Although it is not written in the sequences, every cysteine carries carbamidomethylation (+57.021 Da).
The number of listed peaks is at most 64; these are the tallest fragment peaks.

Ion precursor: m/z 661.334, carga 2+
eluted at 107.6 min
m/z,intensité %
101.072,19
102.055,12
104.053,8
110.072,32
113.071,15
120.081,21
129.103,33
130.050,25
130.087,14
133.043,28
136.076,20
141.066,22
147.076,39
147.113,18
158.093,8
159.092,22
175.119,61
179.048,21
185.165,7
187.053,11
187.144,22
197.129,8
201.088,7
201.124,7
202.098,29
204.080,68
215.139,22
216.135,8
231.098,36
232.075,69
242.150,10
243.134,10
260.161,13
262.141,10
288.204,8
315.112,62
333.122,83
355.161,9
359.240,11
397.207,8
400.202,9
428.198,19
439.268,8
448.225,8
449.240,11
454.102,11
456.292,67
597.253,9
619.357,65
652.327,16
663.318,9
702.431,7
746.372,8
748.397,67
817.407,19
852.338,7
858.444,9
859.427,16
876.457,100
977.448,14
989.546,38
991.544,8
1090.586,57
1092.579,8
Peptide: CATLQEYPAIR
Probability correct: 0.99
Modifications: only the fixed ones | Backbone bonds with an ion: 9 of 10 | Protein match: Syntaxin-binding protein 2 (STXBP2, Q15833) | Neutral mass: 1320.653 Da
Fragment ions:
- Q immonium, 101.072
- E immonium, 102.055
- a1, 133.043
- Y immonium, 136.076
- y1-NH3, 158.093
- y1, 175.119
- int. TL-CO, 187.144
- int. TL-H2O, 197.129
- a2, 204.080
- int. TL, 215.139
- b2, 232.075
- int. LQ, 242.150
- y2, 288.204
- b3-H2O, 315.112
- b3, 333.122
- y3, 359.240
- b4-H2O, 428.198
- y4-NH3, 439.268
- y4, 456.292
- y5, 619.357
- precursor-H2O^2, 652.327
- y6, 748.397
- y7-H2O, 858.444
- y7-NH3, 859.427
- y7, 876.457
- y8, 989.546
- y9, 1090.586

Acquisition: This sample is of Homo sapiens origin. Sample details: material: peripheral blood mononuclear cell nuclear extract; treatment: none (nuclear proteome); extract: nuclear extract, FASP digest; method: label-free, UPS2 spike-in. Fragmentation | HCD.